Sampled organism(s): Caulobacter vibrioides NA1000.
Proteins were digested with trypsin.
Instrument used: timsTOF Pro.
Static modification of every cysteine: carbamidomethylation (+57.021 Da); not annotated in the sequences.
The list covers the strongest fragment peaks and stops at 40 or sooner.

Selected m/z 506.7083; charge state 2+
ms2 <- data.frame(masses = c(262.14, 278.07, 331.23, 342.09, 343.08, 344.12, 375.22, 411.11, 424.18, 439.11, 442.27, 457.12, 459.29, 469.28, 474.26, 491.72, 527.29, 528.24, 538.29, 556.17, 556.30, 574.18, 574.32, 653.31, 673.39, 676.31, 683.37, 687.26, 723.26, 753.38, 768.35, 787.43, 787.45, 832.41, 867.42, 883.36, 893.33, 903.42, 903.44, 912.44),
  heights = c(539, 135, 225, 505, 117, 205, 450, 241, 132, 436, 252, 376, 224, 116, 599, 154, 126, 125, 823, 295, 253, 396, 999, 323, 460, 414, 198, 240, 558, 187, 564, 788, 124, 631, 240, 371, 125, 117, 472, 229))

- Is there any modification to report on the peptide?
  Nope.

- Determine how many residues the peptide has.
  8 amino acid residues.

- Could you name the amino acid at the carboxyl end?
  K (lysine).

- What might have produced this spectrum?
  EDDDYLDK
Probability: 0.99

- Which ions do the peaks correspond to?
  {"262.14": "y2", "375.22": "y3", "538.29": "y4", "653.31": "y5", "768.35": "y6", "883.36": "y7", "342.09": "b3-H2O", "457.12": "b4-H2O"}

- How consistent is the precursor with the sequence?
  Against the calculated m/z of 506.7089, the error is -1.2 ppm.

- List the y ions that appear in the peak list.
  y2, y3, y4, y5, y6 and y7.